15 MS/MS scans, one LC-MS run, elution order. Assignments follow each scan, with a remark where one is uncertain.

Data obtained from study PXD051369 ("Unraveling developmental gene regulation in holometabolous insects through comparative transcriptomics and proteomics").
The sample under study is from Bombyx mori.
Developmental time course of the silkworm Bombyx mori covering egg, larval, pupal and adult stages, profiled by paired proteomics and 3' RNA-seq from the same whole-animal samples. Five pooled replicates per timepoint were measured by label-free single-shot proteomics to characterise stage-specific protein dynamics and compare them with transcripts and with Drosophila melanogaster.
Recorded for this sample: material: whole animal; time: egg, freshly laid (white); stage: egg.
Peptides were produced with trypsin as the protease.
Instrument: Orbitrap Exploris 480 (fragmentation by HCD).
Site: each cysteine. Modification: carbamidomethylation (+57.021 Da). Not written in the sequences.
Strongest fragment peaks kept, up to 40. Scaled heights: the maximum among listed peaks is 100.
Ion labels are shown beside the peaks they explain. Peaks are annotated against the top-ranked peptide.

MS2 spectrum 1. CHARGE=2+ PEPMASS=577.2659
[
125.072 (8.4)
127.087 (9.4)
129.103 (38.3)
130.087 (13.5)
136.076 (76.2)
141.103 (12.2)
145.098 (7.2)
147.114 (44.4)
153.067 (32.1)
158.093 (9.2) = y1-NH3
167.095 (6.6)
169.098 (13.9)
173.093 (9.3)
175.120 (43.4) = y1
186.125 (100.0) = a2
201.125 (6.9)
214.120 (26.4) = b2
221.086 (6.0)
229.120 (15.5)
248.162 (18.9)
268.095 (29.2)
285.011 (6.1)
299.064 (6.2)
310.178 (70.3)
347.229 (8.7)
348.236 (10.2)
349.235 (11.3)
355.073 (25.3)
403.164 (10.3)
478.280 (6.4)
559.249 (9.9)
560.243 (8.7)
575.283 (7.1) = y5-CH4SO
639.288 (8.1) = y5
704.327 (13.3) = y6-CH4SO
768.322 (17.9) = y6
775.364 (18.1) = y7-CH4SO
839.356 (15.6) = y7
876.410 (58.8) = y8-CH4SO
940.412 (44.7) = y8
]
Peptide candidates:
- NVTAEEM(ox)TSR	confident, 99%
Modifications: oxidation on M7; Chemical formula: C44H76N14O20S; Theoretical neutral mass: 1152.5081 Da; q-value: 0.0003; Organism: Bombyx mori

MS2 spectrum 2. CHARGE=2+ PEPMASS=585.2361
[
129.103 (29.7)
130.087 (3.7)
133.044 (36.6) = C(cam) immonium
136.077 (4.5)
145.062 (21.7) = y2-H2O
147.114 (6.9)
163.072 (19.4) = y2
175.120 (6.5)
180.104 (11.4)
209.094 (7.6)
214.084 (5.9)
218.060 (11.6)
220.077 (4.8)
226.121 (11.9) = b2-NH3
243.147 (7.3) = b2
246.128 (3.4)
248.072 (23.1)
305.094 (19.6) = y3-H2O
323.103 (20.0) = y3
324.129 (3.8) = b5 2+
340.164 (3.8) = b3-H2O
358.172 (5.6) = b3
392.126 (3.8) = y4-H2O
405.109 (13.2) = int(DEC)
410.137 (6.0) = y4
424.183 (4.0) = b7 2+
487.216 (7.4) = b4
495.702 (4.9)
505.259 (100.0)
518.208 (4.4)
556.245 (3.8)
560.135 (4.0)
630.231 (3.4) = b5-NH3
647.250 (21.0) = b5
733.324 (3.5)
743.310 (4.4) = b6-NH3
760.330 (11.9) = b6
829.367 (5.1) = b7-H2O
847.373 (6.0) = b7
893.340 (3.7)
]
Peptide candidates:
- NKDECLSCGS	confident, 99%
Modifications: only the fixed ones; Chemical formula: C43H72N14O20S2; Theoretical neutral mass: 1168.4489 Da; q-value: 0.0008; Organism: Bombyx mori

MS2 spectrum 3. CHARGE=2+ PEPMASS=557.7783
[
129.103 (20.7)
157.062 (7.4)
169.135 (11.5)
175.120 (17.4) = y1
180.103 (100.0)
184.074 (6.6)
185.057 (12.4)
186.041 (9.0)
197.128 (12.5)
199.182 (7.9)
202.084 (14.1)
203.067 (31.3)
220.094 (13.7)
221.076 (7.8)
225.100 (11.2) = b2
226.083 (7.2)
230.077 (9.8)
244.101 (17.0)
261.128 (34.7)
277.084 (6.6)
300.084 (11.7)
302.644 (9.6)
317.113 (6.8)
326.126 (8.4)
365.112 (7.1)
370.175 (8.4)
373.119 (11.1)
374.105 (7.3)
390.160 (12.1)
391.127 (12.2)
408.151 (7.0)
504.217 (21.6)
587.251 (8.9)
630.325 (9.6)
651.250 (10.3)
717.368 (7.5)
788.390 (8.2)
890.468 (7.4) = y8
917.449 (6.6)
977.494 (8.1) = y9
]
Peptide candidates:
- HSVQVTCAGR	probable, 90%
Modifications: only the fixed ones; Chemical formula: C44H75N17O15S; Theoretical neutral mass: 1113.5349 Da; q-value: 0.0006

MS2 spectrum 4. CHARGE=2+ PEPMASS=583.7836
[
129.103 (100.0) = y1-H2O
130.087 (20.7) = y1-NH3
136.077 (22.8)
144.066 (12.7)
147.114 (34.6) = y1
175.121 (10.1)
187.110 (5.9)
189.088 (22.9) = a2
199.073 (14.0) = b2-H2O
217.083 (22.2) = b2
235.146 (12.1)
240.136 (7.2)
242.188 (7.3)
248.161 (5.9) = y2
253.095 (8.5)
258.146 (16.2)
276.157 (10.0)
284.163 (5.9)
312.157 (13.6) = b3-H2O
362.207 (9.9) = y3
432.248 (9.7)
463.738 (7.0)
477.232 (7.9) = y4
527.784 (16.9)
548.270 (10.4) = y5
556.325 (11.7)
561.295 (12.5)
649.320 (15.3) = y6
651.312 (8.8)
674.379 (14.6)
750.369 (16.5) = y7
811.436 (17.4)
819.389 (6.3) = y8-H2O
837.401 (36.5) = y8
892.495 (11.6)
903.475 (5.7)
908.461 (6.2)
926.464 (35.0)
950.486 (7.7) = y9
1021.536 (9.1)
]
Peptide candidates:
- DTLSTTADNTK	confident, 99%
Modifications: none; Chemical formula: C46H79N13O22; Theoretical neutral mass: 1165.5463 Da; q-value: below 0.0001
Probably mixed in: LKDHLEGVEK (2+), giving b2 = 242.19, y2 = 276.16, y4 = 432.25, y5 = 561.30, y6 = 674.38, y7 = 811.44, b8 = 892.50, y8 = 926.46, b9 = 1021.54

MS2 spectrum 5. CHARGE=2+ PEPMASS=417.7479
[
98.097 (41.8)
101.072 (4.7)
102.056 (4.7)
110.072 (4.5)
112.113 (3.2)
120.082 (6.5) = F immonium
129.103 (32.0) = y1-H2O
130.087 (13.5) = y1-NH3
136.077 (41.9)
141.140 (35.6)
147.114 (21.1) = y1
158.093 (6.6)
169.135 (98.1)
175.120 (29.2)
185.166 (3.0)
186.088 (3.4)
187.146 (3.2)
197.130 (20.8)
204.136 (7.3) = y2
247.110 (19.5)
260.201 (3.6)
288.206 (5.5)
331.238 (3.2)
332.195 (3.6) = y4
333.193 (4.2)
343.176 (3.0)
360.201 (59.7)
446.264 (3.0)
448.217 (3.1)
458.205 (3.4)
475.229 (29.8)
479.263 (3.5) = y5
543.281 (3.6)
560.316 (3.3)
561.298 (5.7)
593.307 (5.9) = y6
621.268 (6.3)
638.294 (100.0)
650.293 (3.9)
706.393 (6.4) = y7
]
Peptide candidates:
- KLNFGAGK	probable, 90%
Modifications: none; Chemical formula: C38H63N11O10; Theoretical neutral mass: 833.4759 Da; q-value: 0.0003; Organism: Bombyx mori

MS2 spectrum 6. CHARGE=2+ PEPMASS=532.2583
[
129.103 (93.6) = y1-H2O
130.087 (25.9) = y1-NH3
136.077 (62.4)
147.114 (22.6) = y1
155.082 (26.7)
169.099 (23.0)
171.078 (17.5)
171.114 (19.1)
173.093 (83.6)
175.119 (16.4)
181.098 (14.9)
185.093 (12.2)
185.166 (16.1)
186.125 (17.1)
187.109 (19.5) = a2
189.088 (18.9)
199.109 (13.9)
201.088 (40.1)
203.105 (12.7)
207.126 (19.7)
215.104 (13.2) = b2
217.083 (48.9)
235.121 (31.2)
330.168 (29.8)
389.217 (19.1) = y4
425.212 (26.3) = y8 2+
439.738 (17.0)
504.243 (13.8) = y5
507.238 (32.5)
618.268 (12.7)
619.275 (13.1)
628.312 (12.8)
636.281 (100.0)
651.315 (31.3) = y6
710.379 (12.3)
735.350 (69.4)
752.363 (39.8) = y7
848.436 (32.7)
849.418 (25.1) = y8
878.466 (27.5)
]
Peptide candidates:
- VDPTFDAGNK	confident, 99%
Modifications: none; Chemical formula: C46H70N12O17; Theoretical neutral mass: 1062.4982 Da; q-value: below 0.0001; Organism: Bombyx mori
Probably mixed in: TDLVETACR (2+), giving y1 = 175.12, b2 = 217.08, b3 = 330.17, y4 = 507.24, y5 = 636.28, y6 = 735.35, y7 = 848.44

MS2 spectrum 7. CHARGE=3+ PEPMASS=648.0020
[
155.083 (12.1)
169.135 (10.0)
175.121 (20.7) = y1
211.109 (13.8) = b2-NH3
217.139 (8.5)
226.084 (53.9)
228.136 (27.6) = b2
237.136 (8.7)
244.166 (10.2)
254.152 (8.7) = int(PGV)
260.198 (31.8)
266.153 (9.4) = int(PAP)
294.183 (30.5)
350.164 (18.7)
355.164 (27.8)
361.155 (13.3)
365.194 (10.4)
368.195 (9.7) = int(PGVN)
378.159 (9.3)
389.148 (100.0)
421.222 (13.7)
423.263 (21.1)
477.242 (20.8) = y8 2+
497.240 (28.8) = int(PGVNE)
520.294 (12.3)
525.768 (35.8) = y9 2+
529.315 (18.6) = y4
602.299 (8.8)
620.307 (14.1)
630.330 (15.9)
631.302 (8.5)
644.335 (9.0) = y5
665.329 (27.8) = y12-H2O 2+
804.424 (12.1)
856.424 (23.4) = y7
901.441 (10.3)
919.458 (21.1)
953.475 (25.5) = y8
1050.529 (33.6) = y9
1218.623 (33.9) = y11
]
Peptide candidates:
- VQPGVNEPAPPPDDKPER	probable, 90%
Modifications: none; Chemical formula: C84H132N24O29; Theoretical neutral mass: 1940.9592 Da; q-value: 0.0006; Organism: Bombyx mori

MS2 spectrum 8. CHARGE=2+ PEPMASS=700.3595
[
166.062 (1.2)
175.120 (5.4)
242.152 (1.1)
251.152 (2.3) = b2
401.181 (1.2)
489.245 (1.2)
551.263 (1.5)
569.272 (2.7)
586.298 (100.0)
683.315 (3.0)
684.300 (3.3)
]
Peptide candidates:
- IHIYGYSQAYGK	possible, 60%
- another sequence or form	possible, 40%

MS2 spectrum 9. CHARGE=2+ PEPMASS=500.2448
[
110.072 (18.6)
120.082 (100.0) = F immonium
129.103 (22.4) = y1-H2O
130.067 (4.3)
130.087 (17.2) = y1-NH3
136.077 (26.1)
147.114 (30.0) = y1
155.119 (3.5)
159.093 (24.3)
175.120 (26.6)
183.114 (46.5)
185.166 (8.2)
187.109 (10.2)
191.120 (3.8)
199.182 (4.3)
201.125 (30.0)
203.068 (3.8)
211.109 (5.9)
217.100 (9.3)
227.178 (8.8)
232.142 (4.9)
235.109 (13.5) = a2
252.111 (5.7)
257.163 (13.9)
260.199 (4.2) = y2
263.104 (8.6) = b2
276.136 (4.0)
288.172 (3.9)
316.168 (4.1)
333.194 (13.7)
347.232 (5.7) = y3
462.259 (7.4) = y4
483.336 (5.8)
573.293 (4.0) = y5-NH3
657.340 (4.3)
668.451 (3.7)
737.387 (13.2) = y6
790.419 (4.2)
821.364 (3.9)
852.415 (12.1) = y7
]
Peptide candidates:
- FDFQDSIK	confident, 99%
Modifications: none; Chemical formula: C46H66N10O15; Theoretical neutral mass: 998.4709 Da; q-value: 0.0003

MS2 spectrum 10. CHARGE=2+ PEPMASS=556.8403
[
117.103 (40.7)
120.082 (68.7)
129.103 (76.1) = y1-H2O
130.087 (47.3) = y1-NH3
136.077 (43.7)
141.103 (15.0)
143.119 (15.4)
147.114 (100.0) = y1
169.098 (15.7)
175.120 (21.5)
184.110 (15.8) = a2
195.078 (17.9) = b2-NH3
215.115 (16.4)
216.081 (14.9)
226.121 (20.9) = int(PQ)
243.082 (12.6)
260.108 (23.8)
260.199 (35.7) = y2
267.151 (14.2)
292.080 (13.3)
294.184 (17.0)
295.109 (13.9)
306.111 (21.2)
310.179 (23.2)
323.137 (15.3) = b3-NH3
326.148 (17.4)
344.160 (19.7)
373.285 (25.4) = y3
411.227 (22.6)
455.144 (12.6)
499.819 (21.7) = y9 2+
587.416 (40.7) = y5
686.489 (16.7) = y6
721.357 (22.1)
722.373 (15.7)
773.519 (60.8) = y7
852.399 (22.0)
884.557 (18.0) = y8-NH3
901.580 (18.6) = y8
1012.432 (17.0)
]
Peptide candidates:
- NPQSVTILIK	confident, 99%
Modifications: none; Chemical formula: C50H89N13O15; Theoretical neutral mass: 1111.6601 Da; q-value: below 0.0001; Organism: Bombyx mori
Probably mixed in: VCMYFTYK (2+), giving b2 = 260.11, y2 = 310.18, y3 = 411.23, y5 = 721.36, y6 = 852.40, y7 = 1012.43

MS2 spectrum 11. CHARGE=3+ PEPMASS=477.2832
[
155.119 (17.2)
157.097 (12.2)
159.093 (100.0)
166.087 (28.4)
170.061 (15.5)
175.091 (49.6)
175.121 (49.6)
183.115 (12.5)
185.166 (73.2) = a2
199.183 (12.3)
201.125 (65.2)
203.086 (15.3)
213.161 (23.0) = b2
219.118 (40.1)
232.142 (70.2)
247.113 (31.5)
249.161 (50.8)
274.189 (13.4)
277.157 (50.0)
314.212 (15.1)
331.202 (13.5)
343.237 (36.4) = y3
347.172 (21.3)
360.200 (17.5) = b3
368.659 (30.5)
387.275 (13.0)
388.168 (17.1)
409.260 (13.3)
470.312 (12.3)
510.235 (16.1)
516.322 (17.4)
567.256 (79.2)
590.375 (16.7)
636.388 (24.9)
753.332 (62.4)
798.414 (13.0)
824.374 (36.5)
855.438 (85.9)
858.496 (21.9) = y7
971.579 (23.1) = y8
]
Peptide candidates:
- IVM(ox)VLCNLKPVK	probable, 90%
Modifications: oxidation on M3; Chemical formula: C64H116N16O16S2; Theoretical neutral mass: 1428.8197 Da; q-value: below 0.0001; Organism: Bombyx mori

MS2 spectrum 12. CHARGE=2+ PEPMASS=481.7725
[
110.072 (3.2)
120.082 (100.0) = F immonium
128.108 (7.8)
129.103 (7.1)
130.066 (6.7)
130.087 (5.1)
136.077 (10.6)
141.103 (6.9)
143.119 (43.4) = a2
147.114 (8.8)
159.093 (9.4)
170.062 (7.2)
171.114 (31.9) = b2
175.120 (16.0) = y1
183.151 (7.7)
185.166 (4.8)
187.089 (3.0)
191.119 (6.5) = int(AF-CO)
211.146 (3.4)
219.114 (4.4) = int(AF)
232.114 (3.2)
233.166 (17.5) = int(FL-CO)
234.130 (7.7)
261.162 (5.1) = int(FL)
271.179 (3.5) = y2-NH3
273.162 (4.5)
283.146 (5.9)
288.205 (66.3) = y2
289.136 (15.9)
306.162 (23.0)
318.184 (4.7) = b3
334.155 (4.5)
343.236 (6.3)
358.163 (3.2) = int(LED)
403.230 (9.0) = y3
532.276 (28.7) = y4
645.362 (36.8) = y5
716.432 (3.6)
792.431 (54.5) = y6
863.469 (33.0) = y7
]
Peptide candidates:
- VAFLEDLR	confident, 99%
Modifications: none; Chemical formula: C44H71N11O13; Theoretical neutral mass: 961.5233 Da; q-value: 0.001

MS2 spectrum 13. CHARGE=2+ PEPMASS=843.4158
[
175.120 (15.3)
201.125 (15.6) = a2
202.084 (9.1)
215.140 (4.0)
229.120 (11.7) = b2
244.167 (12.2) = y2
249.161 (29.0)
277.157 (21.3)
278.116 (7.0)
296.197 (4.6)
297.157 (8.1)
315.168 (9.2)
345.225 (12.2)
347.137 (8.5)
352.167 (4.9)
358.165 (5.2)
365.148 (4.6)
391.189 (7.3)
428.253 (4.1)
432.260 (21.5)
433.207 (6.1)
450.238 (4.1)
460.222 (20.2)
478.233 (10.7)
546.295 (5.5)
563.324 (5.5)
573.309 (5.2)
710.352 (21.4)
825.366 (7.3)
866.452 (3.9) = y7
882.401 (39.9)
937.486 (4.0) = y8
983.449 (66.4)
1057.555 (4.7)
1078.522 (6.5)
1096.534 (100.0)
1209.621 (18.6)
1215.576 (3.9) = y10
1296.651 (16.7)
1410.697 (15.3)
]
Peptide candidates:
- EVLEDYASM(ox)QLFPK	probable, 90%
Modifications: oxidation on M9; Chemical formula: C76H116N16O25S; Theoretical neutral mass: 1684.8018 Da; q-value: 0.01; Organism: Bombyx mori
Probably mixed in: LYNSILTGDYDSAVR (2+), giving y1 = 175.12, b2 = 277.16, y3 = 345.23, y4 = 432.26, b4 = 478.23, y6 = 710.35, y8 = 882.40, y9 = 983.45, y10 = 1096.53, y11 = 1209.62, y12 = 1296.65, y13 = 1410.70

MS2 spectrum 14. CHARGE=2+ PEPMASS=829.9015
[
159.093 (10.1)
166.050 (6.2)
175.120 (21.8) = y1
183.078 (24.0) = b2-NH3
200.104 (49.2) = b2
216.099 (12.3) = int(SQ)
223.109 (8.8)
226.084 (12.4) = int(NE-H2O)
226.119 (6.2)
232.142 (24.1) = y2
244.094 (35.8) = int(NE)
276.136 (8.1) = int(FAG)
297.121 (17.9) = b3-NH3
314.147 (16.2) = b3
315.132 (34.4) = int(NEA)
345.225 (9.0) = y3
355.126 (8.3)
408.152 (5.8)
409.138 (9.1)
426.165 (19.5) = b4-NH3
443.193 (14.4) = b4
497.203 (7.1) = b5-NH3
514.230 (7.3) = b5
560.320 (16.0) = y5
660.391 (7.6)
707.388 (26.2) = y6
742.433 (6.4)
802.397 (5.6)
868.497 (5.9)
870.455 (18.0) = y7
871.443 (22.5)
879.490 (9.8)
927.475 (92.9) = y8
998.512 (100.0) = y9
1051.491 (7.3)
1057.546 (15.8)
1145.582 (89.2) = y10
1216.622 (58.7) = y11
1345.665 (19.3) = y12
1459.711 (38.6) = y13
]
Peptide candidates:
- AQNEAFAGYFSQIGR	confident, 99%
Modifications: none; Chemical formula: C74H107N21O23; Theoretical neutral mass: 1657.7849 Da; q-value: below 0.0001

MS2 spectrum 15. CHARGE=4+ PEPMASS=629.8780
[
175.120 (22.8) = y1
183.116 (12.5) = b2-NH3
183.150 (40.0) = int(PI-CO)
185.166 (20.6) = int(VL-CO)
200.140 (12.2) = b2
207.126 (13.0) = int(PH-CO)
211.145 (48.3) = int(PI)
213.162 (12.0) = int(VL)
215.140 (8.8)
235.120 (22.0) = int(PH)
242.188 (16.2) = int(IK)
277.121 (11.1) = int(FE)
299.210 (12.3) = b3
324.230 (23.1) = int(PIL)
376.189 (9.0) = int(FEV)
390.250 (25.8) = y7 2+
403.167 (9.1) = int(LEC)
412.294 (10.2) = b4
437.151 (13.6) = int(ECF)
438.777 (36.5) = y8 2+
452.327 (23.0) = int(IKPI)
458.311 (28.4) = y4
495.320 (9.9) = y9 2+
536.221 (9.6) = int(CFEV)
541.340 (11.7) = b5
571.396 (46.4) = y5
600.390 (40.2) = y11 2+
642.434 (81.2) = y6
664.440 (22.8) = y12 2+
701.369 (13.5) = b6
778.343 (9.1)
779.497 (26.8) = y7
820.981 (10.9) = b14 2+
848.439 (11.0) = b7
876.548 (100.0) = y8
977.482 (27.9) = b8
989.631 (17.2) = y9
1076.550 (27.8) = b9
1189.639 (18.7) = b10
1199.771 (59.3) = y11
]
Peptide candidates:
- KAVLECFEVIKPILPHAIALVR	confident, 99%
Modifications: only the fixed ones; Chemical formula: C118H198N30O28S; Theoretical neutral mass: 2515.4713 Da; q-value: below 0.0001; Organism: Bombyx mori